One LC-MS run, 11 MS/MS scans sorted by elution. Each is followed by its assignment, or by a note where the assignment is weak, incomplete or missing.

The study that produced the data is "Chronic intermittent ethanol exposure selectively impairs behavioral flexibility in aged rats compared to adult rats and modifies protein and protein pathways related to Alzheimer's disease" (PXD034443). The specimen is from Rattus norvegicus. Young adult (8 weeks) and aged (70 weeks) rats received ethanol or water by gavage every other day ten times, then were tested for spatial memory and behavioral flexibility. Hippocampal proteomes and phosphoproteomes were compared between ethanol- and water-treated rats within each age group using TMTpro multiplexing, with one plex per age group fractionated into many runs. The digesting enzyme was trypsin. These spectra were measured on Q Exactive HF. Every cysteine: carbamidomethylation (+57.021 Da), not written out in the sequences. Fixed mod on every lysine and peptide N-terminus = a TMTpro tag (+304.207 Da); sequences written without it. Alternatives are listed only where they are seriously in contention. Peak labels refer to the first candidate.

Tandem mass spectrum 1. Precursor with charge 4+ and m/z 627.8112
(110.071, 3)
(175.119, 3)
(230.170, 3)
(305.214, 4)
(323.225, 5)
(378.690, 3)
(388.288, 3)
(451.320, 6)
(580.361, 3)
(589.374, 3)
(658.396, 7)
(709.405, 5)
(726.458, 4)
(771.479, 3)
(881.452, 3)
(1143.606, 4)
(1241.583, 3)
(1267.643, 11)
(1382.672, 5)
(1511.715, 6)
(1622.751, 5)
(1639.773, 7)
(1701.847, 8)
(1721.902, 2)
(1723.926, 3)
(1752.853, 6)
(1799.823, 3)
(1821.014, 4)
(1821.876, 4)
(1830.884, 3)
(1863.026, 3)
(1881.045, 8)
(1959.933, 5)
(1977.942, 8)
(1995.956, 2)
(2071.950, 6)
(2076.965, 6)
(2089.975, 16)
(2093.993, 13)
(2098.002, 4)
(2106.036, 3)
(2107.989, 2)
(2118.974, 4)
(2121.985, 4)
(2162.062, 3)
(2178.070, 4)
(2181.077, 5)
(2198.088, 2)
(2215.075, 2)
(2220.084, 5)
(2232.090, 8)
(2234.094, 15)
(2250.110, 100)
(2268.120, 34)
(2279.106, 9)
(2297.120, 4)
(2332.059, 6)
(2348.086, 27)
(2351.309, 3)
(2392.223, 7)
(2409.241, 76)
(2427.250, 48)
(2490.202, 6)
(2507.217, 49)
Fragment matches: 1267.643 is y8; 1701.847 is b12-H3PO4; 658.396 is b3-H3PO4; 1639.773 is y11; 1511.715 is y10; 451.320 is y1; 1752.853 is y12; 709.405 is y3; 1382.672 is y9; 1622.751 is y11-NH3; 1959.933 is b14-H3PO4; 1143.606 is b7-H3PO4; 305.214 is cleaved tag; 1821.876 is y13-H3PO4; 589.374 is b2; 580.361 is y2; 771.479 is b4-H3PO4; 378.690 is b3++; 881.452 is y5; 1830.884 is b13-H3PO4; 1241.583 is b7; 1799.823 is b12
Likeliest peptide: QRS[Phospho]IQEDTERGDEEK (0.98)
Elemental formula: C87[13C]14H169N26[15N]4O41P
Cleavages seen: 10 of 14
Order taken from the database: Q1-R2, T8-R10, G11-D12

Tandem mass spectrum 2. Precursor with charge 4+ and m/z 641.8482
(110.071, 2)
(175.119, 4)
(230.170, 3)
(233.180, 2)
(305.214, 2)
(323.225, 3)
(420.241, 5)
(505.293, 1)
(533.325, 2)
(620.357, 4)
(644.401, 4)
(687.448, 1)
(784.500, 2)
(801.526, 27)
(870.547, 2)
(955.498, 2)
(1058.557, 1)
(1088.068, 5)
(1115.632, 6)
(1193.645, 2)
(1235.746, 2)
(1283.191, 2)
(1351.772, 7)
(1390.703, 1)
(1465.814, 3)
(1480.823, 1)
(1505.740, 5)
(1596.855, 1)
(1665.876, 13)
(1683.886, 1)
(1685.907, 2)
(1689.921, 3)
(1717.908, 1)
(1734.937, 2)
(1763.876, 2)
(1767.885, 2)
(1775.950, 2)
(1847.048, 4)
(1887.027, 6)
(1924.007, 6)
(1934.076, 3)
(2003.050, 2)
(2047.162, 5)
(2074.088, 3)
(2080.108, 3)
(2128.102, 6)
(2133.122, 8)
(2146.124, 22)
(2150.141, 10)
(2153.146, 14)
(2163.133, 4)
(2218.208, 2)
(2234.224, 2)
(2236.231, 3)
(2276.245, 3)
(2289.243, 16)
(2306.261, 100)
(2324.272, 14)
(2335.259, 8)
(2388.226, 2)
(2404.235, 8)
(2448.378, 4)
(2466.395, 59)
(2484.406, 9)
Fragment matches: 801.526 is y4; 1665.876 is b10-H3PO4; 1351.772 is b7; 1115.632 is y7-H3PO4; 2128.102 is y13-NH3; 2047.162 is y13-H3PO4; 420.241 is b1; 620.357 is b3; 1847.048 is y11-H3PO4; 175.119 is y1; 1465.814 is b8; 1934.076 is y12-H3PO4; 784.500 is y4-NH3; 533.325 is b2; 870.547 is y5-H3PO4; 305.214 is cleaved tag; 1596.855 is b9; 687.448 is y3-NH3
Likeliest peptide: DISPSKDNMS[Phospho]PPKR (0.99)
Elemental formula: C89[13C]21H186N23[15N]6O35PS
Cleavages seen: 8 of 13
Order taken from the database: P4-D7, P11-K13

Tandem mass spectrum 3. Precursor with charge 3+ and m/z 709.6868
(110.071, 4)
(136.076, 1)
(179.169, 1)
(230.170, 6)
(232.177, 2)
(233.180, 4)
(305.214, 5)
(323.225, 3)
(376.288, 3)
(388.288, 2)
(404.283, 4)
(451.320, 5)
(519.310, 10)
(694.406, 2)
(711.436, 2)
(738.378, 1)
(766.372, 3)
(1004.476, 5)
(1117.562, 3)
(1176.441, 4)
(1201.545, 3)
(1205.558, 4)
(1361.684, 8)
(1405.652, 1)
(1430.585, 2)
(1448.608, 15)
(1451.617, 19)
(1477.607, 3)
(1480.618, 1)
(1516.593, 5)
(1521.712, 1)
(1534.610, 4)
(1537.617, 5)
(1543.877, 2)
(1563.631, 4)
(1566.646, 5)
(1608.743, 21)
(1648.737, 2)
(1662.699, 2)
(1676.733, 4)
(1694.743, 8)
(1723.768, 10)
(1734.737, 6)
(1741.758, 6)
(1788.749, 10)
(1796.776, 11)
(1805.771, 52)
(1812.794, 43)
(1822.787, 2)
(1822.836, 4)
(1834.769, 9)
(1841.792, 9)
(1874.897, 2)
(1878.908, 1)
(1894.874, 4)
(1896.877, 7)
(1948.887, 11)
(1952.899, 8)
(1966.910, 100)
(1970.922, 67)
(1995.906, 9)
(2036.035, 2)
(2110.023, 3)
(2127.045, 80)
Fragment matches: none
Likeliest peptide: no reliable match

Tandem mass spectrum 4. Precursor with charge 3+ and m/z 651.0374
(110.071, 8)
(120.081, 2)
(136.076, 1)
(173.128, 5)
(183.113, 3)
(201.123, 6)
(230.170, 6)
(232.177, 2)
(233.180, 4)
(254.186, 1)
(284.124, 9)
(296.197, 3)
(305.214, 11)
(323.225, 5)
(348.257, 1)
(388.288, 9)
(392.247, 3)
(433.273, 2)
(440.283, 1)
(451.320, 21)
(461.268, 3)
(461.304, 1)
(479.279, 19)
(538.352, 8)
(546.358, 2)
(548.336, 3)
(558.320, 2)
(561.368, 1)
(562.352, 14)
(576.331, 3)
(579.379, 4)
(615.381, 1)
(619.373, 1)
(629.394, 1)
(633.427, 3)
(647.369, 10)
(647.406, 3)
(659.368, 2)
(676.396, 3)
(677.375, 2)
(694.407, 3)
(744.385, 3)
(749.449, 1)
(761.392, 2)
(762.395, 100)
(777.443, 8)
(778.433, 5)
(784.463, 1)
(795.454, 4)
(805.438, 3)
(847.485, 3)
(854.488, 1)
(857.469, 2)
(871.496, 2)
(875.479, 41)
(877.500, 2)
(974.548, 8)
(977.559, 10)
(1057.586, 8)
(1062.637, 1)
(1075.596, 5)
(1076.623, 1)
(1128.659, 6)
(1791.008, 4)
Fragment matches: 762.395 is b5; 875.479 is b6; 451.320 is y1; 479.279 is b2; 562.352 is y2-NH3; 305.214 is cleaved tag; 977.559 is y6; 647.369 is b4; 284.124 is internal PAD; 777.443 is y4-H2O; 1057.586 is b8; 974.548 is b7; 201.123 is internal VT; 173.128 is internal VT-CO; 778.433 is y4-NH3; 579.379 is y2; 795.454 is y4; 461.268 is b2-H2O; 694.407 is y3; 392.247 is b1; 676.396 is y3-H2O; 183.113 is internal VT[Dehydrated]; 548.336 is a3; 576.331 is b3; 847.485 is a6; 296.197 is internal LVT[Dehydrated]; 744.385 is b5-H2O; 677.375 is y3-NH3; 857.469 is b6-H2O; 877.500 is y5-NH3; 558.320 is b3-H2O; 1076.623 is y7; 619.373 is a4; 561.368 is y2-H2O
Likeliest peptide: SSPADLVT[Dehydrated]VTDQK (0.45); alternatively SSPADLVTVT[Dehydrated]DQK (0.35); alternatively another sequence or form (0.20)

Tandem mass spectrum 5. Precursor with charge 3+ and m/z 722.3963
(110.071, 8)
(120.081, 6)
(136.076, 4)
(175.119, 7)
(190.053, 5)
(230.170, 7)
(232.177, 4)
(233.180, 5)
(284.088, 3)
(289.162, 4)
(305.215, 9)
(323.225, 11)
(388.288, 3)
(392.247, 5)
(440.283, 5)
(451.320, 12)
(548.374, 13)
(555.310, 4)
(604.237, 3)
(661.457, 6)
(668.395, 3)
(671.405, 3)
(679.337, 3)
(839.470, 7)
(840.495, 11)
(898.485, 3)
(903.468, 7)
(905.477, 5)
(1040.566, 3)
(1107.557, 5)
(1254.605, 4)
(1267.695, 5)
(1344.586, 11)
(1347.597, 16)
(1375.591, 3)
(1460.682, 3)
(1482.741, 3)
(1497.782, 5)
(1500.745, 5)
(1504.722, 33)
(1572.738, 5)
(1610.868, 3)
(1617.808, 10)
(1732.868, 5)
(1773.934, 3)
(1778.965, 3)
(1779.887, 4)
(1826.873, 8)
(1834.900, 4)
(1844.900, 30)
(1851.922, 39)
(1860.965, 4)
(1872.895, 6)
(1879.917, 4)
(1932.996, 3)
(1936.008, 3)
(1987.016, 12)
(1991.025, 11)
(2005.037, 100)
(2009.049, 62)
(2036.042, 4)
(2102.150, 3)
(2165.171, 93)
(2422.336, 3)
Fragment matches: 2165.171 is prec; 1504.722 is b10; 548.374 is y2; 451.320 is y1; 1617.808 is b11; 305.215 is cleaved tag; 661.457 is y3; 1267.695 is y8; 392.247 is b1; 1497.782 is y10; 136.076 is Imm-Y; 555.310 is b2; 668.395 is b3; 1773.934 is y12; 1610.868 is y11; 1040.566 is y6; 898.485 is b5
Likeliest peptide: SYLTEQVNQDLPK with a sodium ion in place of a proton (+21.982 Da) (unlocalised) (0.90)

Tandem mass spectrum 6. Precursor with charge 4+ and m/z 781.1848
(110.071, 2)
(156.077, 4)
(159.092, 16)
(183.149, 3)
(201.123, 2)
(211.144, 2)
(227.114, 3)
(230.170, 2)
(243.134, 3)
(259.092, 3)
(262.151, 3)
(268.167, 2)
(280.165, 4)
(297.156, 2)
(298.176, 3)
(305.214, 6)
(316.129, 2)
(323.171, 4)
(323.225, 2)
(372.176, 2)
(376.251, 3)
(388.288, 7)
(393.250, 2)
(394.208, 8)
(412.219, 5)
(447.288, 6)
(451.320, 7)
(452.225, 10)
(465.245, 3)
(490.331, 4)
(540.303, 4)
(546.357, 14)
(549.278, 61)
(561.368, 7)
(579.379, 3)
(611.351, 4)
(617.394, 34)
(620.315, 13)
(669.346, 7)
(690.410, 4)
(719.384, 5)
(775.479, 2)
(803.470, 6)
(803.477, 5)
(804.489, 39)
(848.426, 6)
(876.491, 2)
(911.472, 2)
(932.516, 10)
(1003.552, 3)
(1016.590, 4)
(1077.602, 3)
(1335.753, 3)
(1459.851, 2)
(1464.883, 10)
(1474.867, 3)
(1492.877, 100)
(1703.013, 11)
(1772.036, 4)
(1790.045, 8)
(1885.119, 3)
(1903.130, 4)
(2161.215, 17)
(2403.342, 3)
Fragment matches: 1492.877 is b9; 549.278 is y5; 617.394 is b4; 2161.215 is b15; 159.092 is Imm-W; 546.357 is b3; 620.315 is y6; 1703.013 is b11; 932.516 is b6; 452.225 is y4; 1464.883 is a9; 1790.045 is b12; 394.208 is internal APPQ; 561.368 is internal AGK; 669.346 is internal PLSIEE; 848.426 is y8; 305.214 is cleaved tag; 447.288 is b2; 803.477 is b5; 719.384 is y7; 490.331 is internal GK; 690.410 is internal EAGK; 156.077 is y1; 1016.590 is b14++; 323.171 is internal PPQ; 1772.036 is b12-H2O; 1903.130 is b13; 540.303 is internal PLSIE; 280.165 is internal PLS-H2O; 2403.342 is b17; 1003.552 is b7; 227.114 is y2; 183.149 is internal PL-CO; 1474.867 is b9-H2O; 298.176 is internal PLS; 376.251 is b1; 243.134 is internal IE; 1335.753 is b20++; 1885.119 is b13-H2O; 259.092 is internal EE; 211.144 is internal PL; 775.479 is a5; 297.156 is internal PQA; 268.167 is internal VAP; 110.071 is Imm-H; 372.176 is internal IEE; 201.123 is internal LS; 316.129 is internal WE
Likeliest peptide: AAVAWEAGKPLSIEEIEVAPPQAH (0.99)
Elemental formula: C130[13C]14H227N31[15N]4O41
Cleavages seen: 20 of 23
Order taken from the database: G8-K9, P10-L11, P21-Q22

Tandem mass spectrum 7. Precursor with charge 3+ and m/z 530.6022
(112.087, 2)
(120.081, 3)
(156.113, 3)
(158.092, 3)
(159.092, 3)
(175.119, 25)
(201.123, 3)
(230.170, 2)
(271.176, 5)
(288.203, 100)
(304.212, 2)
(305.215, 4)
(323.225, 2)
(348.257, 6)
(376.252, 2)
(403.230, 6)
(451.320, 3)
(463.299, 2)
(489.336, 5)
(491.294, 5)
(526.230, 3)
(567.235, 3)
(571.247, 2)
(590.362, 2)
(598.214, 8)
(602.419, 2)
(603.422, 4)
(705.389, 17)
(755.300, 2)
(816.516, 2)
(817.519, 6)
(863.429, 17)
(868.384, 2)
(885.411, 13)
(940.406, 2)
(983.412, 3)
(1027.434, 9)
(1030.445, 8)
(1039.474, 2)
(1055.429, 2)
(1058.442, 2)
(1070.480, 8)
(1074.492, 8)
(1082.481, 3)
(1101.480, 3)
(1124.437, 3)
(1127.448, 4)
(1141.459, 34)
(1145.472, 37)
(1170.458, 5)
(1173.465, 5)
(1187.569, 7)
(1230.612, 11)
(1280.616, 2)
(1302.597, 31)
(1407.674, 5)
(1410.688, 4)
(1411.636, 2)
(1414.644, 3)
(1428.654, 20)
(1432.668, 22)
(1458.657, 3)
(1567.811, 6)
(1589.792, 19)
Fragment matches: 288.203 is y2; 1302.597 is b8; 175.119 is y1; 1589.792 is prec; 863.429 is y7; 1187.569 is b7; 403.230 is y3; 271.176 is y2-NH3; 491.294 is b1; 305.215 is cleaved tag; 1082.481 is y9-NH3; 158.092 is y1-NH3; 983.412 is y8-NH3; 159.092 is Imm-W; 590.362 is b2; 112.087 is Imm-R-NH3; 463.299 is a1
Likeliest peptide: WVDLTMDDIR and a sodium ion in place of a proton (+21.982 Da), position not fixed by the fragments (0.90)

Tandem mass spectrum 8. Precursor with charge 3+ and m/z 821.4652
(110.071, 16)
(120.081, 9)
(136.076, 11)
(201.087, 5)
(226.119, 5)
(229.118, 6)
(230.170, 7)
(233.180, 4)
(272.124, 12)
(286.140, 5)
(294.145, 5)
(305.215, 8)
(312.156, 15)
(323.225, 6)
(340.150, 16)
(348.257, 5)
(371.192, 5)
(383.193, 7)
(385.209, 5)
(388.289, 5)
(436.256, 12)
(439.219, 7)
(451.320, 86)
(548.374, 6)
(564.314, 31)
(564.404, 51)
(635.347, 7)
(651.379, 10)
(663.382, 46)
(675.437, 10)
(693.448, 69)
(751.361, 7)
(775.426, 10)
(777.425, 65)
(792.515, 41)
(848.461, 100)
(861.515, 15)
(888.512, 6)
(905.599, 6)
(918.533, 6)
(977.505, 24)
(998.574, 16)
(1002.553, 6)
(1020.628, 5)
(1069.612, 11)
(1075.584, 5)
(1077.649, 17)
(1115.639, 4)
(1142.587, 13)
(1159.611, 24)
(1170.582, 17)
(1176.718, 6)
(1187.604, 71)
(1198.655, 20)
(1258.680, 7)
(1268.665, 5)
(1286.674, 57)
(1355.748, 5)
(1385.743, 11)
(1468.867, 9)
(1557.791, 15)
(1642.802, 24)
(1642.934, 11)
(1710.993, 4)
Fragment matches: 848.461 is b5; 451.320 is y1; 1187.604 is b8; 693.448 is y3; 777.425 is b4; 1286.674 is b9; 564.404 is y2; 663.382 is b3; 792.515 is y4; 564.314 is b2; 977.505 is b6; 1159.611 is a8; 1077.649 is y7; 1170.582 is b8-NH3; 340.150 is internal EE[Dehydrated]V; 1557.791 is b12; 272.124 is internal VGD; 436.256 is b1; 1385.743 is b10; 675.437 is y3-H2O; 1468.867 is y11-NH3; 305.215 is cleaved tag; 439.219 is internal EE[Dehydrated]VV; 1258.680 is a9; 905.599 is y5; 229.118 is internal DL; 1176.718 is y8; 201.087 is internal AE; 1268.665 is b9-H2O; 1020.628 is y6; 385.209 is internal VGDL; 286.140 is internal GDL; 371.192 is internal VVGD
Likeliest peptide: MQVNAEE[Dehydrated]VVVGDLVEIK (0.85); alternatively another sequence or form (0.15)
Elemental formula: C97[13C]14H186N22[15N]4O33S
Cleavages seen: 15 of 16
Order taken from the database: E7-V8

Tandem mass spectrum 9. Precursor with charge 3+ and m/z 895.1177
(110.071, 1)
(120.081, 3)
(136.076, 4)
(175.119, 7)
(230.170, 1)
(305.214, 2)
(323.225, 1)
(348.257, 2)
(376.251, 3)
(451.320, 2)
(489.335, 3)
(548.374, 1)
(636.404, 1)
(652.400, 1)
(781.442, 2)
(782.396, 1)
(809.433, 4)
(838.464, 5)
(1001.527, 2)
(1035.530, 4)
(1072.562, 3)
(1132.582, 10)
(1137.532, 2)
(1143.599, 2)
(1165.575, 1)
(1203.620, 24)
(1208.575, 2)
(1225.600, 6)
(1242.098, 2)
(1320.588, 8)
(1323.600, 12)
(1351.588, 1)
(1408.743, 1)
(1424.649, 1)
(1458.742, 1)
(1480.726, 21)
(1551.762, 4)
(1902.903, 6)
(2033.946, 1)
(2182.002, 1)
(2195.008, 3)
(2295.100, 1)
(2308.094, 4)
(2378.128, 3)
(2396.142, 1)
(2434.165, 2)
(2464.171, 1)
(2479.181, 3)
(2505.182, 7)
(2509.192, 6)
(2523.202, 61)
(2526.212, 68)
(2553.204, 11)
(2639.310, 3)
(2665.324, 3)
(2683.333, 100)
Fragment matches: 2683.333 is prec; 1203.620 is y10; 1480.726 is b11; 1323.600 is y11-NH3; 1132.582 is y9; 175.119 is y1; 1902.903 is y17; 838.464 is b5; 1551.762 is b12; 2308.094 is y20; 136.076 is Imm-Y; 1035.530 is y8; 809.433 is y6; 2378.128 is b19-H2O; 2195.008 is y19; 120.081 is Imm-F; 1072.562 is b7; 376.251 is b1; 489.335 is b2; 348.257 is a1; 781.442 is b4; 1001.527 is b6; 1143.599 is b8; 305.214 is cleaved tag; 652.400 is b3; 1424.649 is y12-NH3; 2396.142 is b19; 2295.100 is b18; 2182.002 is b17
Likeliest peptide: ALYEGYAAVTDAPPECFLTLR + a sodium ion in place of a proton (+21.982 Da) (site open) (0.90)

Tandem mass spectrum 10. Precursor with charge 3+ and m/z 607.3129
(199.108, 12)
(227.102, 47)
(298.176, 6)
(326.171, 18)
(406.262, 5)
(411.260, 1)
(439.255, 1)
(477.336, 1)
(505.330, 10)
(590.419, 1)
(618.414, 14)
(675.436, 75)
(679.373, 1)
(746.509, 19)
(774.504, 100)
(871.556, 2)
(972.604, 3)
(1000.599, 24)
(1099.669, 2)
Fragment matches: none
Likeliest peptide: unassigned

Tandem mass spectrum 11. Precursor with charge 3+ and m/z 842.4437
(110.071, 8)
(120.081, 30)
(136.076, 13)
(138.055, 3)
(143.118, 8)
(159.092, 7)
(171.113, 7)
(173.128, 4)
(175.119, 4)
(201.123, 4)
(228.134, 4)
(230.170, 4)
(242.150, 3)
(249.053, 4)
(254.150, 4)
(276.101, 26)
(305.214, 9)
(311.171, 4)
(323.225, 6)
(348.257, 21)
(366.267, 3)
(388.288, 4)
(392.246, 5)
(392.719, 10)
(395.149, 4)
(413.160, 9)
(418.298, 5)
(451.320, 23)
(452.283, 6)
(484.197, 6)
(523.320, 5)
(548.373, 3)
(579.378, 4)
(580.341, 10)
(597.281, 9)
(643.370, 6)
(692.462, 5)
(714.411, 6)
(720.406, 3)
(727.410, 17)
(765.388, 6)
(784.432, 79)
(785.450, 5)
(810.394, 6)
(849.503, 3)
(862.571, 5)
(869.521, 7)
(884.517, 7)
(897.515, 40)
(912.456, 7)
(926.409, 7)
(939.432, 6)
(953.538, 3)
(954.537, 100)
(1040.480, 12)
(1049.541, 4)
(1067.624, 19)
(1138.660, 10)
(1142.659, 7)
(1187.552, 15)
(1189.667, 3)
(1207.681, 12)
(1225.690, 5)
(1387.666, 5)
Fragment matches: 954.537 is b7; 784.432 is b5; 897.515 is b6; 120.081 is Imm-F; 276.101 is y2; 1067.624 is b8; 727.410 is b4; 1187.552 is y10; 1040.480 is y9; 1207.681 is b10-H2O; 580.341 is b3; 1138.660 is b9; 597.281 is y5; 305.214 is cleaved tag; 413.160 is y3; 143.118 is internal GI-CO; 110.071 is Imm-H; 869.521 is a6; 171.113 is internal GI; 484.197 is y4; 810.394 is y7; 452.283 is b1; 939.432 is y8; 1387.666 is y12; 1225.690 is b10; 523.320 is b2; 228.134 is internal GIG; 201.123 is internal SL; 395.149 is y3-H2O; 173.128 is internal SL-CO; 242.150 is internal GLA
Likeliest peptide: FAGFGIGLASLFTENVLAHPC (0.99)
Elemental formula: C111[13C]7H178N26[15N]2O31S
Cleavages seen: 18 of 20
Order taken from the database: N15-V16, P20-C21